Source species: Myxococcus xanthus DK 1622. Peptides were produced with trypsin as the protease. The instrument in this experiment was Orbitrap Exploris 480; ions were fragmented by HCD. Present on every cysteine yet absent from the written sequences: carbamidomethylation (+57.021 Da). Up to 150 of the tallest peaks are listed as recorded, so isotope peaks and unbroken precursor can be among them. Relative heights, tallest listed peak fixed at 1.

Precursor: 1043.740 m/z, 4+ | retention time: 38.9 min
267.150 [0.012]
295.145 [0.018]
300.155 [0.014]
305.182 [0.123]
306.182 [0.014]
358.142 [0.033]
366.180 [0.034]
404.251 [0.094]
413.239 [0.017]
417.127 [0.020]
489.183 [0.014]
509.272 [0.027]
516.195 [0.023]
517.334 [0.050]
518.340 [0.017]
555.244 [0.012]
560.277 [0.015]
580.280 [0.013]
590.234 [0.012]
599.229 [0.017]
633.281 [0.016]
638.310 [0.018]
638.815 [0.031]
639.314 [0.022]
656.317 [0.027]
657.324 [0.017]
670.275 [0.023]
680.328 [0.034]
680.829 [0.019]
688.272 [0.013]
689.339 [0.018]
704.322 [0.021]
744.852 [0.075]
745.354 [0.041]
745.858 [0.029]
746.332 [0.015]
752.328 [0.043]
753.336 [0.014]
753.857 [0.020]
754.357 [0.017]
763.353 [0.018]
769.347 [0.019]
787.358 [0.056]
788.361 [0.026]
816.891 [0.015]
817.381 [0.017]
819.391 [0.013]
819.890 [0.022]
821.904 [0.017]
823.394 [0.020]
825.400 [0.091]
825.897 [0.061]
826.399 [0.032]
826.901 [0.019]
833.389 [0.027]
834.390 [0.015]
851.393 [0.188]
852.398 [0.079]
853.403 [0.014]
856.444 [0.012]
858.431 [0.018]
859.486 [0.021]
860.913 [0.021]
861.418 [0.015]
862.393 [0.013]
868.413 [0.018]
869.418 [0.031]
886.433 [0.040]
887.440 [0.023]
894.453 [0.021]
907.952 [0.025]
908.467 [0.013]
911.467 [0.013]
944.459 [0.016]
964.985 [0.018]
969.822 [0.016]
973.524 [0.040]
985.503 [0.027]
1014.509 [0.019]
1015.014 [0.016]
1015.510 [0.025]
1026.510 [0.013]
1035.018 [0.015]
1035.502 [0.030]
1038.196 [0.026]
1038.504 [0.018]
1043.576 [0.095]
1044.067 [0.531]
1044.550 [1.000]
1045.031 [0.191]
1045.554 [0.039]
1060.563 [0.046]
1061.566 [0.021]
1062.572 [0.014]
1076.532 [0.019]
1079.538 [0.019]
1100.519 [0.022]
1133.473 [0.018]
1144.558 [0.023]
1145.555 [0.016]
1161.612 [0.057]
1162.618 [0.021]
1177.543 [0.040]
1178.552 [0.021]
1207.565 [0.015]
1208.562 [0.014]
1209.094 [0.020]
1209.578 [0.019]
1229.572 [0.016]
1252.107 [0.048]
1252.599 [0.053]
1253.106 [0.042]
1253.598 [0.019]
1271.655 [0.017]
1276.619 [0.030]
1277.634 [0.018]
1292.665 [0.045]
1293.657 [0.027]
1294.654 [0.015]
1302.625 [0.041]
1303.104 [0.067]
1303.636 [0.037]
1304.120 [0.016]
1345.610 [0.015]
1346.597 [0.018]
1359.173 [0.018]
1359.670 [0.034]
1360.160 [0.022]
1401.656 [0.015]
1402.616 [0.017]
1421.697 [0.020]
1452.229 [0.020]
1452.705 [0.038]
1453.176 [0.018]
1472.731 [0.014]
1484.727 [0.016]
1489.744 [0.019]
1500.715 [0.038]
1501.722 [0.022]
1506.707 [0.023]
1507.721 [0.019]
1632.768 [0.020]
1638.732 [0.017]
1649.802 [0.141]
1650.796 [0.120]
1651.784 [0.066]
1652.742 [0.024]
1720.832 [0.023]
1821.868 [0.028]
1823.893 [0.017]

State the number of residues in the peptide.
39 residues in total.

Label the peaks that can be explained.
305.182 -> y3 +TGK, 404.251 -> y4 +V, 517.334 -> y5 +I, 859.486 -> y8 +DQV, 973.524 -> y9 +N, 1060.563 -> y10 +S, 1161.612 -> y11 +T, 1292.665 -> y12 +M, 1421.697 -> y13 +E, 1649.802 -> y15 +PM, 825.400 -> y15^2, 1720.832 -> y16 +A, 860.913 -> y16^2, 1821.868 -> y17 +T, 295.145 -> b2 +FF, 366.180 -> b3 +A, 752.328 -> b7, 851.393 -> b8 +V, 1177.543 -> b11 +PTQ, 1276.619 -> b12 +V, 1506.707 -> b14 +TE, 638.310 -> y12-NH3^2, 1632.768 -> y15-NH3, 816.891 -> y15-NH3^2, 1209.578 -> y23-H2O^2, 1652.742 -> y31-NH3^2, 833.389 -> b8-H2O, 1359.670 -> b13-H2O, 267.150 -> a2, 823.394 -> a8, 358.142 -> internal-PME, 417.127 -> internal-DEGD, 489.183 -> internal-PMEM, 590.234 -> internal-PMEMT, 306.182 -> y3 13C, 518.340 -> y5 13C, 753.336 -> b7 13C, 825.897 -> y15^2 13C, 826.399 -> y15^2 13C2, 826.901 -> y15^2 13C3, 834.390 -> b8-H2O 13C, 852.398 -> b8 13C, 853.403 -> b8 13C2, 861.418 -> y16^2 13C, 1061.566 -> y10 13C, 1062.572 -> y10 13C2, 1162.618 -> y11 13C, 1178.552 -> b11 13C, 1277.634 -> b12 13C, 1293.657 -> y12 13C, 1294.654 -> y12 13C2, 1507.721 -> b14 13C, 1650.796 -> y15 13C

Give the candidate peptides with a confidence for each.
* FFAAGEEVPTQVTEMVVDEGDVTAPMEMTSNDQVIVTGK	99%

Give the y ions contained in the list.
y3, y4, y5, y8, y9, y10, y11, y12, y13, y15, y16 and y17.

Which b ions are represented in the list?
b2, b3, b7, b8, b11, b12 and b14.

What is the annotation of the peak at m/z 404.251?
You are looking at y4 at m/z 404.251, which corresponds to the last 4 residues (VTGK), charge 1+.

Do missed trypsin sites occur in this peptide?
None were missed.